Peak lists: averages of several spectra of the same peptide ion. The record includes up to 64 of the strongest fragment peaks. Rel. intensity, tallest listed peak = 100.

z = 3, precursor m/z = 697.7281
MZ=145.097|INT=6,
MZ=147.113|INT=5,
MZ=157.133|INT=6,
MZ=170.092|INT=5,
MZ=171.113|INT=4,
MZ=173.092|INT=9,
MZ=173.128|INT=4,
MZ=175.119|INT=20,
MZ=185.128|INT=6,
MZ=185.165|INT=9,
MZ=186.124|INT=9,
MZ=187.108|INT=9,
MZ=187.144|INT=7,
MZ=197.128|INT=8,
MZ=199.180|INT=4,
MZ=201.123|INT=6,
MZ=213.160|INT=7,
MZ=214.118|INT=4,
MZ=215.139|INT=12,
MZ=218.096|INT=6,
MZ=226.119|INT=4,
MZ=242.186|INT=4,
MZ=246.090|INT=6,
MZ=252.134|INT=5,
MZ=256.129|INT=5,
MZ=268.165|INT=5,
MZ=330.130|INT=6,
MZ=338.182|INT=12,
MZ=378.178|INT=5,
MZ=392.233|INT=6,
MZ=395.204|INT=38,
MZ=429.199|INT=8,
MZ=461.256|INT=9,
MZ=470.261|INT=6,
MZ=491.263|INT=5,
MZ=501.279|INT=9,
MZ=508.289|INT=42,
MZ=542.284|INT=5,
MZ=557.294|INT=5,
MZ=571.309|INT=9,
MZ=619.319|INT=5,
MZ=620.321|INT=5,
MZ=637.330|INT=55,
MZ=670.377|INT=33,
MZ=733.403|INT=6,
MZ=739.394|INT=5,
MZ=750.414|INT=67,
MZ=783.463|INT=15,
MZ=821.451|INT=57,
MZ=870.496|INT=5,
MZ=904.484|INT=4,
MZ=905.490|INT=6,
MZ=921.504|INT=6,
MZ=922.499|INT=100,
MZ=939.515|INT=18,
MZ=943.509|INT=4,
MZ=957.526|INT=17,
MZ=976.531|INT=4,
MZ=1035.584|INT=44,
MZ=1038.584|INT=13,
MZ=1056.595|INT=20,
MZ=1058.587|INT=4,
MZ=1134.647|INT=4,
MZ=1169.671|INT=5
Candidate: LKDDVVISSVITALELGYR
Estimated confidence: 99%
Modifications: none | Formula: C94H159N23O30 | Monoisotopic mass: 2090.1623 Da | Explained intensity: 85% | Protein: Methylglyoxal reductase DkgB (dkgB, P30863) | Residues: 13-31 | Taxon: Escherichia coli | Stretches of unproven order: L1-K2, D3-V5
Fragment annotation: 175.119 y1, 338.182 y2, 395.204 y3, 508.289 y4, 637.330 y5, 750.414 y6, 821.451 y7, 922.499 y8, 1035.584 y9, 1134.647 y10, 242.186 b2, 571.309 b5, 670.377 b6, 783.463 b7, 392.233 b7(2+), 870.496 b8, 957.526 b9, 1056.595 b10, 1169.671 b11, 378.178 y3-NH3, 491.263 y4-NH3, 619.319 y5-H2O, 904.484 y8-H2O, 939.515 b9-H2O, 470.261 b9-H2O(2+), 1038.584 b10-H2O, 145.097 int TA-CO, 157.133 int AL-CO, 171.113 int LG, 173.092 int TA, 173.128 int IS-CO, 185.128 int AL, 185.165 int VI-CO, 187.108 int SV, 187.144 int IT-CO, 197.128 int IT-H2O, 201.123 int IS, 213.160 int VI, 215.139 int IT, 330.130 int DDV, 429.199 int DDVV

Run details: The sample originates from Escherichia coli. Acquired with HCD fragmentation.